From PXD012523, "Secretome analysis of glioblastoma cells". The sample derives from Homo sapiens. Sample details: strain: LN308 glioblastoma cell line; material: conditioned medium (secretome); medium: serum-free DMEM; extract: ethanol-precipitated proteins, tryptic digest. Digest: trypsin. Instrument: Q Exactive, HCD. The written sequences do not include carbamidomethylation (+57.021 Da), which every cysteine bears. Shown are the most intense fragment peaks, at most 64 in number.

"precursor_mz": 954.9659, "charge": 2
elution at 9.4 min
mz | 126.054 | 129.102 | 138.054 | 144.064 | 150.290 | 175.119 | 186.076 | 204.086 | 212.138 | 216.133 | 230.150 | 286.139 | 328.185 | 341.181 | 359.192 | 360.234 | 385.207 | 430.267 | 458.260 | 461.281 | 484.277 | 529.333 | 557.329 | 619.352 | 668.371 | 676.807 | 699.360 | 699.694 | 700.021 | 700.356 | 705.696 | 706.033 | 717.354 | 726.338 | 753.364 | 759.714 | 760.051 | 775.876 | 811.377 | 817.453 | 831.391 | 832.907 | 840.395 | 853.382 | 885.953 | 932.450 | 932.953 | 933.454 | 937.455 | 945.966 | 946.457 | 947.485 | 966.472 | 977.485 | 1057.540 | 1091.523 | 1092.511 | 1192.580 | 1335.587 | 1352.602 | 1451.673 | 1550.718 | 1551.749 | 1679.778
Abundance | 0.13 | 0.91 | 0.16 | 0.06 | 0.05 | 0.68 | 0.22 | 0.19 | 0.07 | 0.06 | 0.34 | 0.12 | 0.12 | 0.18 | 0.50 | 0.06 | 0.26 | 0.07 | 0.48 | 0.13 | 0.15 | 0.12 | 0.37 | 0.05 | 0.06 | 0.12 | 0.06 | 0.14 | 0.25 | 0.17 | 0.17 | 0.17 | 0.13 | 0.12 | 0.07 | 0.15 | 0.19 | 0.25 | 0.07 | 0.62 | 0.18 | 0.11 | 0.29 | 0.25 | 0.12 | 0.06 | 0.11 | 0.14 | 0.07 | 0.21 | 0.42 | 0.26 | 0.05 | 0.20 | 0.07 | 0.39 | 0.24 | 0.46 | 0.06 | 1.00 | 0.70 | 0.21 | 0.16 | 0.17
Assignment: TKEVVCTNCPTGTTGKR
Est. probability: 99%
Alternatives: -
Calculated mass: 1907.9193 Da
Intensity explained: 61%
Backbone bonds with an ion: 12 of 16
Protein: Laminin subunit gamma-1 (LAMC1, P11047)
Stretches of unproven order: T1-K2, P10-T11, G12-T13, G15-K16
Labelled peaks: 175.119 is y1; 212.138 is b2-H2O; 230.150 is b2; 328.185 is EVV internal; 341.181 is b3-H2O; 359.192 is b3; 360.234 is y3; 430.267 is a4; 458.260 is b4; 461.281 is y4; 529.333 is a5; 557.329 is b5; 619.352 is y6; 676.807 is y12^2; 717.354 is b6; 726.338 is y13^2; 775.876 is y14^2; 817.453 is y8; 831.391 is y15-H2O^2; 840.395 is y15^2; 932.450 is b8; 945.966 is p-H2O^2; 946.457 is p-NH3^2; 977.485 is y9; 1091.523 is y10; 1192.580 is y11; 1335.587 is y12-NH3; 1352.602 is y12; 1451.673 is y13; 1679.778 is y15